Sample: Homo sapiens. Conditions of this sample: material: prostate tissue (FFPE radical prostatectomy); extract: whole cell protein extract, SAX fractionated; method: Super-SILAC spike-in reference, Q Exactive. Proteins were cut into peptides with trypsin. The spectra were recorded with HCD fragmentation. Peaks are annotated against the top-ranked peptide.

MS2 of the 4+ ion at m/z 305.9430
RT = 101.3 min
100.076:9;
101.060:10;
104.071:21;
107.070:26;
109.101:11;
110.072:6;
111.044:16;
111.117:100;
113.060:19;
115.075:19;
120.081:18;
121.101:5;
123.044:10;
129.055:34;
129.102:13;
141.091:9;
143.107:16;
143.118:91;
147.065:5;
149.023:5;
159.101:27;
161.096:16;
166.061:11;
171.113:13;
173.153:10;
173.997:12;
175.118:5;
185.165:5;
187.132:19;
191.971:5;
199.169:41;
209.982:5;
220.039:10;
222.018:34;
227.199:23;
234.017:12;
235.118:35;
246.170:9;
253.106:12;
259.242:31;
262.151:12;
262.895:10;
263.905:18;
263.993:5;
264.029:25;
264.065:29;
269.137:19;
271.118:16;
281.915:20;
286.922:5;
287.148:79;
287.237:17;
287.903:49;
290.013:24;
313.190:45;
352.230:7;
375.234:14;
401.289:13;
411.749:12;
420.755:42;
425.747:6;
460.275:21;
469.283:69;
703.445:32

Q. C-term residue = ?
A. Residue: arginine (R).

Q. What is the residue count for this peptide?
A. 11 residues long.

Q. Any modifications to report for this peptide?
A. No.

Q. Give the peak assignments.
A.
175.118	y1
262.151	y2
375.234	y3
703.445	y6
352.230	y6(2+)
420.755	y7(2+)
469.283	y8(2+)
313.190	y8(3+)
171.113	b2
411.749	y7-H2O(2+)
460.275	y8-H2O(2+)
143.118	a2
110.072	imm H

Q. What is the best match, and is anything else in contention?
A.
  IGLPHSIKLSR - 99%

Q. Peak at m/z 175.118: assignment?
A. What appears at m/z 175.118 is y1, namely the last residue (R), charge 1+.

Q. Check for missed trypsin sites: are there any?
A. 1 left uncut: after K8.

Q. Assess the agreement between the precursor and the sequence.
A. Calculated m/z: 305.9423; error: +2.3 ppm.

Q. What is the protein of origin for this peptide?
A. RNA-binding protein 39 (RBM39, Q14498), residues 112 to 122.